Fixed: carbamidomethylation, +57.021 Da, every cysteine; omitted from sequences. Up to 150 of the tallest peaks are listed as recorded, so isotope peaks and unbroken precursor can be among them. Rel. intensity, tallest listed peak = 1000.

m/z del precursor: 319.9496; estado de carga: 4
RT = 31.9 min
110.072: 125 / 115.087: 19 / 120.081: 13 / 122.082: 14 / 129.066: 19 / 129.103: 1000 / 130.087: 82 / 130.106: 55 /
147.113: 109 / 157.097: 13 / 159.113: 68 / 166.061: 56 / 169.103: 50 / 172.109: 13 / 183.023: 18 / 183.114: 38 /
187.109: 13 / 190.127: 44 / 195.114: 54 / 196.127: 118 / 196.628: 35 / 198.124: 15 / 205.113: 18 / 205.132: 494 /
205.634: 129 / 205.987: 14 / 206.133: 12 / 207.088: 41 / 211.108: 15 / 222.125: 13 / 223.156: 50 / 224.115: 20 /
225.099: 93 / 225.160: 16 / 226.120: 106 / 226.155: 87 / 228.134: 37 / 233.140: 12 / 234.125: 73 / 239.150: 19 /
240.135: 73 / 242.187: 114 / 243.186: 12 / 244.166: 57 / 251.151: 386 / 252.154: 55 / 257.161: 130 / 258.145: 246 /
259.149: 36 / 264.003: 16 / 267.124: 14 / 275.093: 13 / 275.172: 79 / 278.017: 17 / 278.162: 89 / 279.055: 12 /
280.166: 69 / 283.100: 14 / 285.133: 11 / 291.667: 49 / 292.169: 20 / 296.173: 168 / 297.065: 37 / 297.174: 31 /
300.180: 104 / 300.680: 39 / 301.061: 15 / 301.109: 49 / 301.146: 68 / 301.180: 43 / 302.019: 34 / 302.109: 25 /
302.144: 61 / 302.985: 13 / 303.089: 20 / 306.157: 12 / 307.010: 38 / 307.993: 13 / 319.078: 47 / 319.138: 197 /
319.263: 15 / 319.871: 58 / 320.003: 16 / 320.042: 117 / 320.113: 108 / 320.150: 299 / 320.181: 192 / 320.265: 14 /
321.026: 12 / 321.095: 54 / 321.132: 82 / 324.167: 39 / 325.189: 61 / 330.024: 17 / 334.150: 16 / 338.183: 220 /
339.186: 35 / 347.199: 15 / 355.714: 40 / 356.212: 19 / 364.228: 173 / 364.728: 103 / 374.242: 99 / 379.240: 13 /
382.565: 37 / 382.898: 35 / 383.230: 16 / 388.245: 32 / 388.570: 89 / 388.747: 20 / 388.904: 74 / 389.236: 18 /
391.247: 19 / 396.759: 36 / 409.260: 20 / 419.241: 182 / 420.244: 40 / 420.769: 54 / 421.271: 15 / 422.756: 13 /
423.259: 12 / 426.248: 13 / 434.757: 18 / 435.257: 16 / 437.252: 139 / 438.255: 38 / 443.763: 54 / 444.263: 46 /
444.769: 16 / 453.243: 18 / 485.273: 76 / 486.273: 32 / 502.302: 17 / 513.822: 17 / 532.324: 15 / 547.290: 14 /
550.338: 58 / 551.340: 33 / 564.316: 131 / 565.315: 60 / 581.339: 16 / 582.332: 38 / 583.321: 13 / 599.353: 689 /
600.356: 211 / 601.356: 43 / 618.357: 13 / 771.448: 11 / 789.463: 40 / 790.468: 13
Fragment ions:
- 129.10: y1-H2O
- 599.35: y5
- 251.15: b2
- 258.15: y2-NH3
- 338.18: b3
- 600.36: y5 13C
- 419.24: b4-H2O
- 364.23: y6^2+
- 437.25: b4
- 257.16: y2-H2O
- 110.07: H immonium
- 242.19: LK internal
- 147.11: y1
- 226.12: PQ internal
- 300.18: y5^2+
- 364.73: y6^2+ 13C
- 374.24: y3
- 225.10: HS internal
- 388.57: y10^3+
- 226.16: KP internal
- 130.09: y1-NH3
- 275.17: y2
- 485.27: y4-NH3
- 388.90: y10^3+ 13C
- 159.11: SV-CO internal
- 325.19: PQV internal
- 550.34: b5
- 130.11: y1-H2O 13C
- 252.15: b2 13C
- 420.77: y7^2+
- 443.76: b8-NH3^2+
- 223.16: a2
- 291.67: y5-NH3^2+
- 444.26: b8-NH3^2+ 13C
- 601.36: y5 13C2
- 207.09: HS-H2O internal
- 420.24: b4-H2O 13C
- 355.71: y6-NH3^2+
- 324.17: HSV internal
- 300.68: y5^2+ 13C
- 438.26: b4 13C
- 582.33: y5-NH3
- 228.13: QV internal
- 259.15: y2-NH3 13C
- 339.19: b3 13C
- 551.34: b5 13C
- 388.25: b7^2+
- 486.27: y4-NH3 13C
- 409.26: a4
- 292.17: y5-NH3^2+ 13C
- 388.75: b7^2+ 13C
- 389.24: y10^3+ 13C2
- 513.82: y9^2+
- 502.30: y4
- 444.77: b8-NH3^2+ 13C2
- 532.32: b5-H2O
- 421.27: y7^2+ 13C
- 198.12: PQ-CO internal
- 379.24: b7-H2O^2+
- 187.11: SV internal
- 306.16: HSV-H2O internal
- 233.14: b2-H2O
Candidate sequences:
1) LHSVLKPQVQK 0.99
Mods: none | Elemental formula: C58H101N17O15 | Precursor error: +2.3 ppm | Intensity explained: 59% | Backbone bonds with an ion: 10 of 10 | Order not fixed by the main ion series: none

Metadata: Species: Homo sapiens. The digestion used trypsin. The fragments were produced by HCD.